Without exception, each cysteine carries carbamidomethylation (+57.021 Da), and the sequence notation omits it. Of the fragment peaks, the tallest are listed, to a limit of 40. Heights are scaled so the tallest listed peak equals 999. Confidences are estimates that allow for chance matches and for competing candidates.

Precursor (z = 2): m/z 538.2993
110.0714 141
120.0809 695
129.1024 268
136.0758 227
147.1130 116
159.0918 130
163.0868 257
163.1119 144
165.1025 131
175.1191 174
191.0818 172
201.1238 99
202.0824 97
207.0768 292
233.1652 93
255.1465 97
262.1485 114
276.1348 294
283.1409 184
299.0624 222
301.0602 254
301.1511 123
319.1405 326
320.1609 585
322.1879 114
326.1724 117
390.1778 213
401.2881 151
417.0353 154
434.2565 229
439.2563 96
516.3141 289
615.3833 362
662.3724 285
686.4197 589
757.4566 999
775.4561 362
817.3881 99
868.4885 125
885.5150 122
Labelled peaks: 175.1191: y1 +R, 401.2881: y3 +IL, 516.3141: y4 +D, 615.3833: y5 +V, 686.4197: y6 +A, 757.4566: y7 +A, 885.5150: y8 +Q, 191.0818: b1 +(carb)-F, 319.1405: b2 +Q, 390.1778: b3 +A, 868.4885: y8-NH3, 434.2565: y8-H2O++, 163.0868: a1, 120.0809: Imm-F
Candidates, best first: {"(carb)-FQAAVDILR": "90%"}
Modifications: carbamylation on the N-terminus
Monoisotopic mass: 1074.5822 Da
Intensity explained: 49%
Backbone bonds with an ion: 7 of 8
Residues whose order the peaks leave open: none

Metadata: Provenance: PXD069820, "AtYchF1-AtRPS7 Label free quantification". The origin of the sample is Arabidopsis thaliana. Proteins were digested with trypsin. Note that the data were acquired on Orbitrap Fusion Lumos with HCD fragmentation.